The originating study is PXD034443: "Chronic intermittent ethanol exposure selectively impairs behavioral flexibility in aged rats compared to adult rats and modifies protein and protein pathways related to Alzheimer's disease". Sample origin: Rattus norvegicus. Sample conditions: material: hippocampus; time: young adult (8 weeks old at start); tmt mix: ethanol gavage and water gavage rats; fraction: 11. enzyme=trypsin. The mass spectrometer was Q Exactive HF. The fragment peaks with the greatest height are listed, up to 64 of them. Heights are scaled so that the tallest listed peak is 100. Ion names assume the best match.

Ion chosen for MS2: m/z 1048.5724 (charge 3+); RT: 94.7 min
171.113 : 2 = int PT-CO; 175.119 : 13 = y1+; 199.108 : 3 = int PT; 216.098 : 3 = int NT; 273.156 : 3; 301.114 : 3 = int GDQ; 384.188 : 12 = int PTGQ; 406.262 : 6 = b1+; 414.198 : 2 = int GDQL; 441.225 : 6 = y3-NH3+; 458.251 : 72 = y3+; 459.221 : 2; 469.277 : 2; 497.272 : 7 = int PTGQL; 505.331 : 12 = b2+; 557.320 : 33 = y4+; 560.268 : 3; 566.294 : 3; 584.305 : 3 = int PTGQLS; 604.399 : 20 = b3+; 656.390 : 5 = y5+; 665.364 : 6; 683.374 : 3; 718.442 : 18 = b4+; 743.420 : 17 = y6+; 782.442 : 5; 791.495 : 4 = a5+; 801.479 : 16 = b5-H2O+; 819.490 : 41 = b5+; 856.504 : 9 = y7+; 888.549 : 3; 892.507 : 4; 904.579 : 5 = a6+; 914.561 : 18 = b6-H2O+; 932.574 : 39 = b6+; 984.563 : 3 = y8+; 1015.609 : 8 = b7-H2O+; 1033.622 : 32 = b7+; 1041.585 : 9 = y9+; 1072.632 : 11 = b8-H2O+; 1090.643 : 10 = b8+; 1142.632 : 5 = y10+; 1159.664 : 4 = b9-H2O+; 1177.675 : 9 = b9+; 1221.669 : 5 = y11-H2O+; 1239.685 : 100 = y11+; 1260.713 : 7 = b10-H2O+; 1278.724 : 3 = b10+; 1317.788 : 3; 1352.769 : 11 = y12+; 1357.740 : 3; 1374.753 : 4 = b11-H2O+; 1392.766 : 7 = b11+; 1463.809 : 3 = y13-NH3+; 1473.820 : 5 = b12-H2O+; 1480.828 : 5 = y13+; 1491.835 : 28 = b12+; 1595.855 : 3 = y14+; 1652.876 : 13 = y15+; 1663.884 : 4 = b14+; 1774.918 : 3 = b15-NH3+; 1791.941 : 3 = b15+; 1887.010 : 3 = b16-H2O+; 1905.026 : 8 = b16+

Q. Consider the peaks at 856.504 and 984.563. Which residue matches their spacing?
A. A residue mass of 128.059, that of glutamine (Q), matches the observed gap of 128.059.

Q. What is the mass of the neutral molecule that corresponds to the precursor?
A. Take the m/z, subtract 1.00728, multiply what remains by 3, and you get 3142.695 Da.

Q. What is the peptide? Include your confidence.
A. (+304.21)-TVVNTITGSTNVGDQLPTGQLSVVPWR
Confidence: 0.99

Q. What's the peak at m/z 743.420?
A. Peak at m/z 743.420, assigned y6+: the last 6 residues (SVVPWR), charge 1+.

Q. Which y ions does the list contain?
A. y1, y3, y4, y5, y6, y7, y8, y9, y10, y11, y12, y13, y14 and y15.

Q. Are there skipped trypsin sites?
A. No missed cleavages.